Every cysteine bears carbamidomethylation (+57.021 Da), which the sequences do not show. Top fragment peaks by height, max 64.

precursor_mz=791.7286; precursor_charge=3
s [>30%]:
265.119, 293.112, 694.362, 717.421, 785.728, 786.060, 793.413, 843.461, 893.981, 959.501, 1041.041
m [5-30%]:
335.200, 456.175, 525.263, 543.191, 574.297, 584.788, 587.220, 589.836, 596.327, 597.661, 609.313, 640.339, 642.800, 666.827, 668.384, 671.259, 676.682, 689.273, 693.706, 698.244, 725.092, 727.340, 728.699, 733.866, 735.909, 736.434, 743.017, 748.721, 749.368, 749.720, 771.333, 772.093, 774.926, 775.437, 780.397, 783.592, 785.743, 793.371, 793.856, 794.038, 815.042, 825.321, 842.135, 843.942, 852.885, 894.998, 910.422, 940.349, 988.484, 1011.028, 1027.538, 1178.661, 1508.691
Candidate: EYYMTHDVRPPFTYATLIR
Match probability: 90%
Calculated mass: 2372.1623 Da | Mass error: +0.7 ppm | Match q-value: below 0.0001 | Neutral mass: 2372.164 Da | Residues the ladder does not order: E1-Y2, V8-R9, P10-T13, Y14-R19
Marked peaks: a2 = 265.119, b2 = 293.112, b3 = 456.175, b4 = 587.220, y10++ = 589.836, y17+++ = 694.362, y12++ = 717.421, y6 = 736.434, y13++ = 774.926, prec-H2O+++ = 785.728, prec-NH3+++ = 786.060, b6 = 825.321, y14++ = 843.461, y15++ = 893.981, b7 = 940.349, y16++ = 959.501, y17++ = 1041.041, y10 = 1178.661

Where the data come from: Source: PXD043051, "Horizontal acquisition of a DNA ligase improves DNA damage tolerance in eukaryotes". The sample was obtained from Adineta vaga. The sample: material: whole animal soluble protein extract. Digestion of the proteins employed trypsin. Spectrometer: timsTOF Pro.